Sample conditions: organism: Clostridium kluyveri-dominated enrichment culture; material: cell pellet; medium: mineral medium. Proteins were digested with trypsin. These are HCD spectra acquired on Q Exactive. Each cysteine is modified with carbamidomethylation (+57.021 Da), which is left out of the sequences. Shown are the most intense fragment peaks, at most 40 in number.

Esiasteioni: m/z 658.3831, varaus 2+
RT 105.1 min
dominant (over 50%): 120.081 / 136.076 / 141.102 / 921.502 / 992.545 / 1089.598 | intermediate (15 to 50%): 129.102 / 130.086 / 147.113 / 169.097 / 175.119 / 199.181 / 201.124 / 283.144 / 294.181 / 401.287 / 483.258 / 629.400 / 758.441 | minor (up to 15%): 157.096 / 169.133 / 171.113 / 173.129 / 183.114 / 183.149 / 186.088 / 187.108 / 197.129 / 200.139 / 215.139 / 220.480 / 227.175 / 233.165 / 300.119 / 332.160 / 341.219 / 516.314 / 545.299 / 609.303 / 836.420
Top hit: LIPAYELDLLR (prob. 0.99)
PTMs: none | Molecular formula: C62H102N14O17 | Bonds covered: 8 of 10 | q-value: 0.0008 | Order not shown by the fragments: none
Ions assigned: 136.076 (Imm-Y); 141.102 (int PA-CO); 169.097 (int PA); 175.119 (y1); 199.181 (a2); 227.175 (b2); 332.160 (int PAY); 401.287 (y3); 516.314 (y4); 545.299 (y9(2+)); 629.400 (y5); 758.441 (y6); 921.502 (y7); 992.545 (y8); 1089.598 (y9)